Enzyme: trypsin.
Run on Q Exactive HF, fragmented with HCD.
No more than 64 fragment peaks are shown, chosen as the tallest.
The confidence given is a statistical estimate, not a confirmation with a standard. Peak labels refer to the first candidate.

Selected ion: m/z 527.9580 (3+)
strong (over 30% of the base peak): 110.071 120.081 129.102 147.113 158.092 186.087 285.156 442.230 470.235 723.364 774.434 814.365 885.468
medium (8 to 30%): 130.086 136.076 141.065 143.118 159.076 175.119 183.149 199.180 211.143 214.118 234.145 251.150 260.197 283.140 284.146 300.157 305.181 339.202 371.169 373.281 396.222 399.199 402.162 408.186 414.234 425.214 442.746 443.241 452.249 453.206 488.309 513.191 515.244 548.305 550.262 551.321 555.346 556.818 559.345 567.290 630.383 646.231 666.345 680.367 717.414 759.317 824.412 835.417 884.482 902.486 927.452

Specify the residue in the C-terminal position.
K (lysine).

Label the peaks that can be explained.
129.102,y1-H2O
130.086,y1-NH3
141.065,internal-SA-H2O
147.113,y1
158.092,a2
159.076,internal-SA
183.149,internal-PI-CO
186.087,b2
211.143,internal-PI
214.118,internal-VN
260.197,y2
283.140,internal-NAP
285.156,b3
300.157,internal-ADI
339.202,internal-PIQ
373.281,y3
396.222,internal-NAPI
399.199,b4
442.746,y9-H2O^2
443.241,y9-NH3^2
453.206,b5-NH3
470.235,b5
488.309,y4
548.305,y11-NH3^2
550.262,b6-NH3
556.818,y11^2
559.345,y5
567.290,b6
630.383,y6
680.367,b7
717.414,y7
774.434,y8
884.482,y9-H2O
885.468,y9-NH3
902.486,y9

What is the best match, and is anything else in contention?
NAVNAPIQGSAADIIK (very strong, 99%)